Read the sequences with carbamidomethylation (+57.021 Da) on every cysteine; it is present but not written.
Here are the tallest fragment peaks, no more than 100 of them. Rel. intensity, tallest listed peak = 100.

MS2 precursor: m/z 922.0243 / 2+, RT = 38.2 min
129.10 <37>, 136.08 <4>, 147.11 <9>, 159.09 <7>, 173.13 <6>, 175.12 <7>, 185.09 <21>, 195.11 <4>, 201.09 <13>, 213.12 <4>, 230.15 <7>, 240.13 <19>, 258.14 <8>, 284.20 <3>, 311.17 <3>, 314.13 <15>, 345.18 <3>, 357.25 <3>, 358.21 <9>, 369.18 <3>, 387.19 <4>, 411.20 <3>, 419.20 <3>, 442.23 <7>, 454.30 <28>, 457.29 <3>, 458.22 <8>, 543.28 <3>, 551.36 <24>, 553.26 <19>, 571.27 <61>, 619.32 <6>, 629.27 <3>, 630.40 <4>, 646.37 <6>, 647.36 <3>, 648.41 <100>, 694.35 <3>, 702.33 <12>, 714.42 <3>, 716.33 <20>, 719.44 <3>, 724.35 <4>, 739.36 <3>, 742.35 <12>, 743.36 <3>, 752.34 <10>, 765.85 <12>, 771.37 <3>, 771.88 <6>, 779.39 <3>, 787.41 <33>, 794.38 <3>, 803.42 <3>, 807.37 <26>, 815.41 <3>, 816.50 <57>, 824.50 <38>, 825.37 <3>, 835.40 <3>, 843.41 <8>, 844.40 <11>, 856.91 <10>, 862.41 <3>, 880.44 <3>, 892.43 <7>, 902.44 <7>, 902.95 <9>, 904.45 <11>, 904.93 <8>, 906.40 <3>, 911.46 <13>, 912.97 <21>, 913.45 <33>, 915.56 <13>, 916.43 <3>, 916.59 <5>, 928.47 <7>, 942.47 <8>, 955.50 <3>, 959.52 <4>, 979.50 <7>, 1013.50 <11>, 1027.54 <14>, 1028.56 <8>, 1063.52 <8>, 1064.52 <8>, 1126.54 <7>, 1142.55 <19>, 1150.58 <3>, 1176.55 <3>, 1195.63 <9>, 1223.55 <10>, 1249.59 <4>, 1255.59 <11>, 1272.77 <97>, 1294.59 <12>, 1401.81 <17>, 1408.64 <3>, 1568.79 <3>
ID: (ac)-AAEKEPFLVPAPPPPLK (prob. 99%)
Chemical formula: C89H139N19O23; Calculated mass: 1842.0291 Da; Error: +2.7 ppm; Matched intensity: 54%; Protein: 7SK snRNA methylphosphate capping enzyme (MEPCE, Q7L2J0); Location: 5-21; Observed mass: 1842.034 Da; Order not shown by the fragments: A1-A2, P6-L8, P15-L16
Labelled peaks: 648.41 = y6; 1272.77 = y12; 571.27 = b5; 816.50 = y8; 129.10 = y1-H2O; 454.30 = y4; 551.36 = y5; 185.09 = b2; 553.26 = b5-H2O; 240.13 = internal EK-H2O; 1401.81 = y13; 314.13 = b3; 1027.54 = b9; 201.09 = internal AE; 911.46 = b8-NH3; 915.56 = y9; 1195.63 = b11; 147.11 = y1; 358.21 = internal PFL; 458.22 = internal AEKE; 258.14 = internal EK; 442.23 = b4; 928.47 = b8; 230.15 = internal EK-CO; 195.11 = internal PP; 387.19 = internal EKE; 719.44 = y7; 543.28 = a5; 357.25 = y3; 369.18 = internal EKE-H2O

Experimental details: The origin of the sample is Homo sapiens. Sample conditions: run type: fraction series; strain: MHCC97H; material: cells; health: hepatocellular carcinoma; method: Q Exactive, data-dependent LC-MS/MS; fraction: fraction 7. Fragmented using HCD.